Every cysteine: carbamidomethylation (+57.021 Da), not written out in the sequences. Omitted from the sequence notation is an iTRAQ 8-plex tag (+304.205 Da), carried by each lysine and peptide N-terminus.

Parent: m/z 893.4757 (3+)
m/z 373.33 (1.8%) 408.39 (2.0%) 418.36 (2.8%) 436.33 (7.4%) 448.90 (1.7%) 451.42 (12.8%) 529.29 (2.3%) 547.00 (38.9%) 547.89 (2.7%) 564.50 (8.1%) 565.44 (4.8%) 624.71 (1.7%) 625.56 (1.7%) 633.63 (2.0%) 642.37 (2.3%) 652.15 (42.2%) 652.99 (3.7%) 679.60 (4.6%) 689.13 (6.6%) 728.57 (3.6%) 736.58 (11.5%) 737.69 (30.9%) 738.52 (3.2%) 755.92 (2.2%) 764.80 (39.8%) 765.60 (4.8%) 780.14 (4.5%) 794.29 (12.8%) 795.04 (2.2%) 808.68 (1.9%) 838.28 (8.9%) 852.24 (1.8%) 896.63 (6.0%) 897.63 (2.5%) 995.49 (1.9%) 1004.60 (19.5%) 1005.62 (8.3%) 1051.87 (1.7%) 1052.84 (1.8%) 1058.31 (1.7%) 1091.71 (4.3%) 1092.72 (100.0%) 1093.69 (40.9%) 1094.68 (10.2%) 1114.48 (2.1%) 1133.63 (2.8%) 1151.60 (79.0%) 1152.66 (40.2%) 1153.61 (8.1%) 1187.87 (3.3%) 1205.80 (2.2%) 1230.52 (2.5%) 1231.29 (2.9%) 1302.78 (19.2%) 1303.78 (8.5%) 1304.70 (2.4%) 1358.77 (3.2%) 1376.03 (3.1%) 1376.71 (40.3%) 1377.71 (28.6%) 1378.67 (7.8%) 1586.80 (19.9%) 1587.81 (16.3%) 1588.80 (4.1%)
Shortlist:
1) LM[Oxidation]YFEFPQPLPVCGDIK: 0.99
Modifications: oxidation on M2 | Monoisotopic mass: 2677.4109 Da | Mass error: -2.1 ppm | Backbone bonds with an ion: 12 of 16 | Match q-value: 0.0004 | Source protein: Phosphatidylinositol 3,4,5-trisphosphate 3-phosphatase and dual-specificity protein phosphatase PTEN (Pten, O54857) | Residues: 238-254 | Observed mass: 2677.405 Da | Order not fixed by the main ion series: Y3-E5, P7-Q8, P11-V12
Peak labels:
b1	418.36
y1	451.42
y7++	547.00
y2	564.50
b2	565.44
y9++	652.15
y3	679.60
b8++	689.13
y4	736.58
b9++	737.69
y11++	764.80
b10++	794.29
y12++	838.28
y5	896.63
y5 isotope	897.63
b5	1004.60
b5 isotope	1005.62
y7	1092.72
y7 isotope	1093.69
b6-H2O	1133.63
b6	1151.60
b6 isotope	1152.66
y8	1205.80
y9	1302.78
y9 isotope	1303.78
b8-H2O	1358.77
b8	1376.71
b8 isotope	1377.71
b10	1586.80
b10 isotope	1587.81

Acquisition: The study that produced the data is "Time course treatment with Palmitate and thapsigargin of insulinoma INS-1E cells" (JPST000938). Species sampled: Rattus rattus. Experimental condition: material: INS-1E insulinoma cells; strain: INS-1E. Digest: trypsin. Instrument = LTQ Orbitrap Velos; fragmentation = CID. The fragment scans are low resolution (about ±0.5 m/z).